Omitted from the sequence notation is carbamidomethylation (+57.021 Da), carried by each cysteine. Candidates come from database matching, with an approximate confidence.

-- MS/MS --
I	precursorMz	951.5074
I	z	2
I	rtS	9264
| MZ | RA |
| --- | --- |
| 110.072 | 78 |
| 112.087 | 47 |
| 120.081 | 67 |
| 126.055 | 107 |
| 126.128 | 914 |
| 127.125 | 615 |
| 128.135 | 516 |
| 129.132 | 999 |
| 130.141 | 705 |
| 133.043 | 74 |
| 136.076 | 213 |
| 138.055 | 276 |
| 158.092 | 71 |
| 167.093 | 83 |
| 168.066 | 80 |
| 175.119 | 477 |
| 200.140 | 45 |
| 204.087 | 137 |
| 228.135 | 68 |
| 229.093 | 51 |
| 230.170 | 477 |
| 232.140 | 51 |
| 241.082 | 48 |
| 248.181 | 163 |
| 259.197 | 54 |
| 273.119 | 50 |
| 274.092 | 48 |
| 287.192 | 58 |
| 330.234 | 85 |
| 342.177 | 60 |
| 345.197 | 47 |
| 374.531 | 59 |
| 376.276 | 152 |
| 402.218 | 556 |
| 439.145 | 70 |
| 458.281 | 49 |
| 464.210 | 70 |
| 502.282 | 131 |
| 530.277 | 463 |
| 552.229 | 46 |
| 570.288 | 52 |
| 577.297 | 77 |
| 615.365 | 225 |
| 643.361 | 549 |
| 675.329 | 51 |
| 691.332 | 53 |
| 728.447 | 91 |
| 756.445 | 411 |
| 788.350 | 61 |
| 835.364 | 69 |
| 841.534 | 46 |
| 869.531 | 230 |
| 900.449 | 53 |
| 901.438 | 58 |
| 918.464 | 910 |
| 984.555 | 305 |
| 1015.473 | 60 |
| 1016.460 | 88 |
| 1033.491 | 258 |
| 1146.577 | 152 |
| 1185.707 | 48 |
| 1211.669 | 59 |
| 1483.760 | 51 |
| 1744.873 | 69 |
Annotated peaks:
ion	m/z
y1	175.119
y4	464.210
y5	577.297
y6	691.332
y8	918.464
y9	1033.491
y10	1146.577
b11	1211.669
y1-NH3	158.092
y2-NH3	273.119
y7-NH3	788.350
y8-H2O	900.449
y8-NH3	901.438
y9-H2O	1015.473
y9-NH3	1016.460
y13-NH3	1483.760
int. LNN	342.177
immonium R-NH3	112.087
Rank 1: TKGDQLILN(deam)LNNISSDR, 90%
Mods: deamidation on N9
Molecular formula: C79H136N24O30
Error: +7.8 ppm
Backbone bonds with an ion: 7 of 16
Protein: BPI fold-containing family B member 1 (BPIFB1, Q8TDL5)
Location: 390-406
Organism: Homo sapiens
Observed mass: 1901.000 Da

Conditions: Material from Homo sapiens was analysed. Conditions of this sample: material: induced sputum supernatant. Dissociation method: HCD.